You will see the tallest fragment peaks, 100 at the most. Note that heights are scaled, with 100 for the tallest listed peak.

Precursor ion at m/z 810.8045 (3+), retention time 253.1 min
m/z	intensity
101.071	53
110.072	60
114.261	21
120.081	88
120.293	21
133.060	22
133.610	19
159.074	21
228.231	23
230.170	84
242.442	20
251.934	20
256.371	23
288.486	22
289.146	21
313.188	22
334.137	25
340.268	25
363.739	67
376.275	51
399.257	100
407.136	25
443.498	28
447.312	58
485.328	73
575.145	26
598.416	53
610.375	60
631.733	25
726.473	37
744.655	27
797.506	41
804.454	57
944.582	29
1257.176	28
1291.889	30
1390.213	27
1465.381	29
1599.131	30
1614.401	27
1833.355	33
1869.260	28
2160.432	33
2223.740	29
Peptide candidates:
* [TMT6plex]-IAALQAFADQLIAAGHYAK[TMT6plex] (99%)
Mods: a TMT 6/10/11-plex tag on the N-terminus and a TMT 6/10/11-plex tag on K19
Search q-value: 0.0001
Protein: Spectrin alpha chain, non-erythrocytic 1 (SPTAN1, G1T346)
Position in protein: 1544-1562
Neutral mass: 2429.392 Da
Order not fixed by the main ion series: I1-A3, A8-A14, G15-H16
Ions assigned: 376.275 y1 +K[TMT6plex], 447.312 y2 +A, 610.375 y3 +Y, 804.454 y5 +GH, 485.328 b3 +[TMT6plex]-IAA, 598.416 b4 +L, 726.473 b5 +Q, 797.506 b6 +A, 944.582 b7 +F, 313.188 ALQ internal, 334.137 FAD internal, 101.071 imm(Q), 110.072 imm(H), 120.081 imm(F), 230.170 whole tag

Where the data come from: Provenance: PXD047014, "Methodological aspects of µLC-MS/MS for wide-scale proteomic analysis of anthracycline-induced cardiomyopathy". This sample is of Oryctolagus cuniculus origin. Recorded for this sample: strain: New Zealand White; material: left ventricular myocardium; tmt channels: daunorubicin-treated and saline control, 3 animals each. The digestion used trypsin. Instrument: Q Exactive, HCD.